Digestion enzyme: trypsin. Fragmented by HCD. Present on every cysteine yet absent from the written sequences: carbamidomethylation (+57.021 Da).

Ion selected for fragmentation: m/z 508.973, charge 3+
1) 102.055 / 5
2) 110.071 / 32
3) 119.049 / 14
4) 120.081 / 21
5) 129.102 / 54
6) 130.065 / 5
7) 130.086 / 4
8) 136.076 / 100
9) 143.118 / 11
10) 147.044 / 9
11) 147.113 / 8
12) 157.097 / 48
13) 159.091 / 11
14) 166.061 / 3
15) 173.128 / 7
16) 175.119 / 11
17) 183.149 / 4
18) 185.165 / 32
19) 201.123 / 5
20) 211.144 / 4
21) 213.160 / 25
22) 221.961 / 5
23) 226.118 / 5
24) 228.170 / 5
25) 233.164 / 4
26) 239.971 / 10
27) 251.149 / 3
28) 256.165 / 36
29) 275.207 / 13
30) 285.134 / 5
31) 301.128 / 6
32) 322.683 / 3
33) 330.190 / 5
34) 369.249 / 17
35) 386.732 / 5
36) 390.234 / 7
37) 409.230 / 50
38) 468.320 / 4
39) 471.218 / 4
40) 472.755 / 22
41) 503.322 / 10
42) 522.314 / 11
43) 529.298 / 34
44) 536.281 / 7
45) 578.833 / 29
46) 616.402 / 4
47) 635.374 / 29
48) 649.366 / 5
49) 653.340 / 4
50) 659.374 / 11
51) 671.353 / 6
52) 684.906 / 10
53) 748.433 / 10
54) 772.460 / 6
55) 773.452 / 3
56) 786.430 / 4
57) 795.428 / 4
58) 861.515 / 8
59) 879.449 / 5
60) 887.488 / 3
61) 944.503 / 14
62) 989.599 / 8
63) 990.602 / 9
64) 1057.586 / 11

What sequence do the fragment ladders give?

For the precursor at m/z 508.973 in charge state 3+, the neutral mass is 1523.897 Da.

y series from the C-terminal end, starting value H2O + H+ (19.018):
y1 175.119: +156.101 = R
y3 409.230: +234.111 = a gap that could be A + Y, or F + S, or H + P
y4 522.314: +113.084 = L/I
y5 659.374: +137.060 = H
y6 772.460: +113.086 = L/I
y7 887.488: +115.028 = D
y8 944.503: +57.015 = G
y9 1057.586: +113.083 = L/I
Last y ion to whole peptide (MH+): 467.32 = an unassigned stretch

Beginning at a proton (1.007), read the b ions from the N-terminus:
b 157.097: +156.090 = a gap that could be R, or G + V
b 256.165: +99.068 = V
b 369.249: +113.084 = L/I
b 468.320: +99.071 = V

These steps get as far as {156.090}VLVLGDLHL{234.111}R, leaving the gaps open. L = Leu or Ile.

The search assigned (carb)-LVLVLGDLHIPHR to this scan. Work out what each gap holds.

Gap 156.090 -> (carb)-L (156.090)
Gap 234.111 -> PH (234.112)
The whole peptide comes to 1523.894 Da, against 1523.897 measured.

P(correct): 99%
Peaks accounted for:
immonium H	110.071
a1	129.102
b1	157.097
y1	175.119
IP-CO internal	183.149
VL-CO internal	185.165
IP internal	211.144
VL internal	213.160
a2	228.170
LH internal	251.149
b2	256.165
y5++	330.190
b3	369.249
y6++	386.732
y3	409.230
b4	468.320
y8++	472.755
y4	522.314
y9++	529.298
y10++	578.833
y11++	635.374
y5	659.374
y12++	684.906
y6	772.460
y7	887.488
y8	944.503
y9	1057.586
Further peaks fit a co-eluting peptide: YGLYHSLLEWFHPLYLLDKK, charge 5, m/z 507.88; its peaks: y1 147.113, y2 275.207, y3 390.234, y4 503.322, y5 616.402, y8 989.599